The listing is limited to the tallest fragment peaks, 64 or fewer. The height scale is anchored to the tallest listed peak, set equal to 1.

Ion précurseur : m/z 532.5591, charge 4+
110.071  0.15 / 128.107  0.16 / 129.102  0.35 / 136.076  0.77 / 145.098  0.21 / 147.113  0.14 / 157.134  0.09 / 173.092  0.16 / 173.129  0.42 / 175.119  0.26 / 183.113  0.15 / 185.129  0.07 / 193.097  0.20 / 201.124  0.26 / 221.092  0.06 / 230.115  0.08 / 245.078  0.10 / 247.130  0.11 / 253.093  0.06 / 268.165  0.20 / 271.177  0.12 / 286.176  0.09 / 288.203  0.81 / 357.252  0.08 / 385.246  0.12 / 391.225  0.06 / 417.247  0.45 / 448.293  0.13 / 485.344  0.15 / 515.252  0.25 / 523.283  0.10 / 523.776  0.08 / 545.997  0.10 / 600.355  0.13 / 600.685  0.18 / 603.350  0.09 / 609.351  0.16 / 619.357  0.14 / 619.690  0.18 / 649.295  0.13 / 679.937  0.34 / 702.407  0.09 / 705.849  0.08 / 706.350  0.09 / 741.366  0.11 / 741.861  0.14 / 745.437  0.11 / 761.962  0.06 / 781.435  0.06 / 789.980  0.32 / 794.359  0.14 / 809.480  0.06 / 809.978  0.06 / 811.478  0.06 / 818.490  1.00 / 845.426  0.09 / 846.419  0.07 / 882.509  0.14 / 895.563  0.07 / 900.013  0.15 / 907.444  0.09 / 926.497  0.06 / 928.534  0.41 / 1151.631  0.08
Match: VTAGYGGYPRPLPGGAKPIKK, probability 0.90
PTMs: none | Chemical formula: C99H159N27O25 | Mass error: +3.4 ppm | Explained intensity: 55% | From protein: Large ribosomal subunit protein eL42 (rpl44e, Q6LWK0) | Protein positions: 43-63 | Taxon: Methanococcus maripaludis | Residues whose order the peaks leave open: V1-T2, G7-Y8, P9-L12, P13-K17, P18-K20
Peak identities: {"818.49": "y16 2+", "136.08": "imm. Y", "173.13": "a2", "928.53": "y18 2+", "129.10": "y1-H2O", "679.94": "y13 2+", "789.98": "y15 2+", "201.12": "b2", "145.10": "int(TA-CO)", "268.17": "int(LPG)", "193.10": "int(GY-CO)", "619.69": "y18 3+ isotope", "600.69": "y17 3+ isotope", "173.09": "int(TA)", "183.11": "b2-H2O", "900.01": "y17 2+", "485.34": "y4", "619.36": "y18 3+", "147.11": "y1", "448.29": "y9 2+", "600.36": "y17 3+", "546.00": "y16 3+", "230.12": "int(TAG)", "809.98": "y16-NH3 2+", "221.09": "int(GY)"}

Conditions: Species in the dataset: Nitratidesulfovibrio vulgaris str. Hildenborough and Methanococcus maripaludis S2. Recorded for this sample: treatment: monoculture; material: whole cells; medium: CCMA medium, anaerobic, 37 °C; time: stationary phase. For digestion, trypsin was used. The peptide ions were fragmented by HCD; the mass spectrometer was Orbitrap Exploris 480.